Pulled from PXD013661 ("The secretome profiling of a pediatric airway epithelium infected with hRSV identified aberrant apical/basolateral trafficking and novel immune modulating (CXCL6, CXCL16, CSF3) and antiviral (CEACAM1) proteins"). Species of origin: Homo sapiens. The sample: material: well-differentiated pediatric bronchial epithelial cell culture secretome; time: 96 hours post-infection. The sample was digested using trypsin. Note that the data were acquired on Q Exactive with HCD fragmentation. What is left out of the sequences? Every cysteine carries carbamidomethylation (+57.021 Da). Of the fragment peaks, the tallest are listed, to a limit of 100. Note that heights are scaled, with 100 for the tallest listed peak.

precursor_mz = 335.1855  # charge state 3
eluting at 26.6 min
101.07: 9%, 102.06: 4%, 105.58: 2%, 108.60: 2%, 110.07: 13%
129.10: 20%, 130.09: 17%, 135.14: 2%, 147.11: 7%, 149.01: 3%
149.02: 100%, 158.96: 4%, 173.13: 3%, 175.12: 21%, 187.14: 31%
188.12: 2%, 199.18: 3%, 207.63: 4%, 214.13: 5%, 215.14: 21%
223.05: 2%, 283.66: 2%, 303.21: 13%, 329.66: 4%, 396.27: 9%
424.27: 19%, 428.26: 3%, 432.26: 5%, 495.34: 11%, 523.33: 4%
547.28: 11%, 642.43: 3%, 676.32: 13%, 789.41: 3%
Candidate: TILEDEKR
Probability: 0.99
Molecular formula: C42H74N12O16 | Monoisotopic mass: 1002.5346 Da | Error: +0.1 ppm | Intensity explained: 35% | Cleavages seen: 6 of 7 | Protein: Low-density lipoprotein receptor (LDLR, P01130) | Location: 597-604 | Precursor neutral mass: 1002.535 Da
Assigned peaks: 102.06 immonium E; 175.12 y1; 187.14 a2; 207.63 y3-H2O^2; 215.14 b2; 303.21 y2; 329.66 y5-H2O^2; 432.26 y3; 547.28 y4; 676.32 y5; 789.41 y6